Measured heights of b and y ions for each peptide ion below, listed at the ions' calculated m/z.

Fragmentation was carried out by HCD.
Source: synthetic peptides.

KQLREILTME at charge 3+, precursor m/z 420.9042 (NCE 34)
982.604/40 <b8>
881.557/50 <b7>
768.473/60 <b6>
655.389/30 <b5>
526.346/10 <b4>
491.806/120 <b8^2>
441.282/180 <b7^2>
384.740/160 <b6^2>
328.198/60 <b5^2>
279.101/60 <y2>
148.060/999 <y1>

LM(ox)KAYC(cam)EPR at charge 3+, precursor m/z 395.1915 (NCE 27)
923.440/40 <y7>
795.345/649 <y6>
783.353/10 <b6>
724.308/430 <y5>
623.322/30 <b5>
561.245/470 <y4>
535.742/999 <y8^2>
462.224/400 <y7^2>
460.259/50 <b4>
401.214/320 <y3>
392.180/20 <b6^2>
389.222/30 <b3>
362.658/40 <y5^2>
312.165/20 <b5^2>
281.126/80 <y4^2>
272.172/889 <y2>
261.127/60 <b2>
195.114/10 <b3^2>
175.119/140 <y1>
136.589/40 <y2^2>

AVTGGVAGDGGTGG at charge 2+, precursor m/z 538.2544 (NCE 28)
943.448/166 <b12>
842.400/166 <b11>
728.357/166 <b9>
591.237/500 <y8>
556.309/229 <b7>
520.200/229 <y7>
485.272/520 <b6>
386.203/500 <b5>
348.151/83 <y5>
272.160/270 <b3>
234.108/312 <y3>
171.113/812 <b2>
133.061/999 <y2>

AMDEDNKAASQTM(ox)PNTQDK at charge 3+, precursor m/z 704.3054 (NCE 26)
1409.567/20 <b13>
1307.590/50 <y12>
1262.532/20 <b12>
1236.552/30 <y11>
1165.515/50 <y10>
1161.484/70 <b11>
1078.483/20 <y9>
1033.426/60 <b10>
1020.436/30 <y18^2>
954.916/689 <y17^2>
950.425/250 <y8>
946.393/370 <b9>
897.402/130 <y16^2>
875.356/60 <b8>
849.377/180 <y7>
832.881/100 <y15^2>
804.319/30 <b7>
775.367/80 <y14^2>
718.346/10 <y13^2>
705.287/30 <b13^2>
702.342/999 <y6>
676.224/20 <b6>
631.770/100 <b12^2>
605.289/20 <y5>
583.261/10 <y10^2>
581.246/30 <b11^2>
562.181/20 <b5>
539.745/20 <y9^2>
517.216/10 <b10^2>
491.246/60 <y4>
475.716/80 <y8^2>
473.700/20 <b9^2>
447.154/40 <b4>
425.192/50 <y7^2>
390.198/20 <y3>
351.674/110 <y6^2>
318.112/110 <b3>
262.140/60 <y2>
203.085/220 <b2>
147.113/30 <y1>

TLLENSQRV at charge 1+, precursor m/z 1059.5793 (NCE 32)
942.500/480 <b8>
845.448/80 <y7>
658.341/150 <b6>
603.321/999 <y5>
571.309/90 <b5>
489.278/160 <y4>
457.266/130 <b4>
402.246/70 <y3>
328.223/180 <b3>
215.139/290 <b2>

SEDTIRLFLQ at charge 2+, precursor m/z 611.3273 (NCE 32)
1075.578/380 <b9>
1005.573/919 <y8>
962.494/689 <b8>
890.546/220 <y7>
815.426/200 <b7>
789.498/290 <y6>
702.342/270 <b6>
676.414/290 <y5>
332.109/140 <b3>
260.160/410 <y2>
217.082/529 <b2>
147.076/999 <y1>

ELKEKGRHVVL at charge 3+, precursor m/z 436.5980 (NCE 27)
680.420/29 <y6>
589.872/228 <y10^2>
588.846/970 <b10^2>
539.312/999 <b9^2>
533.330/599 <y9^2>
500.271/29 <b4>
489.778/171 <b8^2>
469.283/86 <y8^2>
404.761/114 <y7^2>
243.134/57 <b2>
231.170/400 <y2>
132.102/970 <y1>

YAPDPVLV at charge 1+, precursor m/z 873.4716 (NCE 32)
756.393/120 <b7>
710.408/70 <y7>
643.309/170 <b6>
639.371/639 <y6>
542.318/50 <y5>
447.187/90 <b4>
427.292/999 <y4>
332.160/50 <b3>
330.239/30 <y3>
235.108/190 <b2>
231.170/290 <y2>

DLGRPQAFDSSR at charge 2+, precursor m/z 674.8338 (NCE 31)
1174.549/30 <b11>
1087.517/20 <b10>
1000.485/290 <b9>
907.427/310 <y8>
885.458/80 <b8>
738.389/30 <b7>
682.315/40 <y6>
667.352/20 <b6>
617.320/999 <y11^2>
611.278/20 <y5>
560.778/40 <y10^2>
532.268/10 <y9^2>
464.210/20 <y4>
454.217/90 <y8^2>
443.233/30 <b8^2>
442.241/170 <b4>
349.183/519 <y3>
286.140/10 <b3>
262.151/20 <y2>
229.118/70 <b2>
175.119/120 <y1>

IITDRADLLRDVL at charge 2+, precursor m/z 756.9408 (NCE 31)
1011.583/90 <b9>
914.531/110 <y8>
898.499/90 <b8>
843.493/70 <y7>
785.415/619 <b7>
728.466/609 <y6>
700.399/959 <y12^2>
691.394/150 <b12^2>
643.857/30 <y11^2>
641.859/999 <b11^2>
615.382/110 <y5>
599.351/50 <b5>
584.346/190 <b10^2>
535.819/929 <y9^2>
502.298/60 <y4>
231.170/40 <y2>
227.175/150 <b2>
132.102/50 <y1>

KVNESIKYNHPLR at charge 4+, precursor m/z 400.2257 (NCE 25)
685.862/143 <y11^2>
628.841/143 <y10^2>
607.320/285 <b10^2>
564.320/143 <y9^2>
538.790/143 <b9^2>
490.600/571 <y12^3>
464.262/357 <y7^2>
457.577/285 <y11^3>
405.216/214 <b10^3>
385.256/928 <y3>
376.549/214 <y9^3>
288.203/143 <y2>
193.132/999 <y3^2>

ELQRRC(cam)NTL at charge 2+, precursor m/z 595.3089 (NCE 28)
683.395/60 <b5>
663.324/100 <y5>
530.788/999 <y8^2>
529.762/310 <b8^2>
527.294/60 <b4>
479.238/200 <b7^2>
474.246/100 <y7^2>
422.216/100 <b6^2>
371.193/30 <b3>
342.201/70 <b5^2>
243.134/60 <b2>
233.150/170 <y2>
132.102/30 <y1>